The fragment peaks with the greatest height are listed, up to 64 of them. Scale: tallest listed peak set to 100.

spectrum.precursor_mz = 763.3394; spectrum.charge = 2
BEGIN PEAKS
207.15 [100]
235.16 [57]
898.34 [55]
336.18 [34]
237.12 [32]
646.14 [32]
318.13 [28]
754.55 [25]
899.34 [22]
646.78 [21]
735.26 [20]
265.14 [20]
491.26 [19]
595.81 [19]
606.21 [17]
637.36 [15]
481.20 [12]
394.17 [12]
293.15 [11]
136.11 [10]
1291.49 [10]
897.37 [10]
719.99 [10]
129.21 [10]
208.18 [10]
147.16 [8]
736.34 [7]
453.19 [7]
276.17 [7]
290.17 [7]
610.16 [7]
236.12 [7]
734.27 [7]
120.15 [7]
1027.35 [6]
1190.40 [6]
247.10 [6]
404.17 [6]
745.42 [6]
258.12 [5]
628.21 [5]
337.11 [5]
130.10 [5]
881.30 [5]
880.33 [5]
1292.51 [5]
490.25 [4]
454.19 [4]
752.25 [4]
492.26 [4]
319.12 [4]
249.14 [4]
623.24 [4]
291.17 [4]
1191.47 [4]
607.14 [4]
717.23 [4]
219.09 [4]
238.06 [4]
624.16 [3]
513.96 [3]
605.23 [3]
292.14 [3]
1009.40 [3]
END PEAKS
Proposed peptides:
  SFTYEYEDSKQ[+0.9840]K 99%
Modified residues: deamidation on Q11 | Monoisotopic mass: 1524.6620 Da | Error: +1.5 ppm | Intensity explained: 72% | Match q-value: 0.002 | Protein's organism: Mus musculus | Neutral mass: 1524.664 Da
Assignments:
  147.16 y1
  276.17 y2
  404.17 y3
  491.26 y4
  606.21 y5
  735.26 y6
  898.34 y7
  1027.35 y8
  1190.40 y9
  595.81 y9++
  1291.49 y10
  646.14 y10++
  719.99 y11++
  235.16 b2
  336.18 b3
  628.21 b5
  258.12 y2-H2O
  717.23 y6-H2O
  880.33 y7-H2O
  881.30 y7-NH3
  1009.40 y8-H2O
  637.36 y10-H2O++
  318.13 b3-H2O
  481.20 b4-H2O
  610.16 b5-H2O
  207.15 a2
  754.55 p-H2O++
  120.15 imm(F)
  136.11 imm(Y)
  492.26 y4 13C
  607.14 y5 13C
  736.34 y6 13C
  899.34 y7 13C
  1191.47 y9 13C
  1292.51 y10 13C

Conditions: Sample organism: Mus musculus. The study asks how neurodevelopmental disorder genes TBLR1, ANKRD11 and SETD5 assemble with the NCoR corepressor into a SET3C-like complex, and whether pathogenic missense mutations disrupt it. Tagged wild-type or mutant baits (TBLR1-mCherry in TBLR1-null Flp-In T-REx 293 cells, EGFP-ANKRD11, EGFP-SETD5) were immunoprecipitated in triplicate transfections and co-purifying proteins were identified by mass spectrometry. Experimental condition: material: cells; treatment: bait: wild-type EGFP-ANKRD11. Proteins were subjected to digestion with trypsin. Fragmentation mode: HCD. MS2 resolution: low (0.5 m/z tolerance).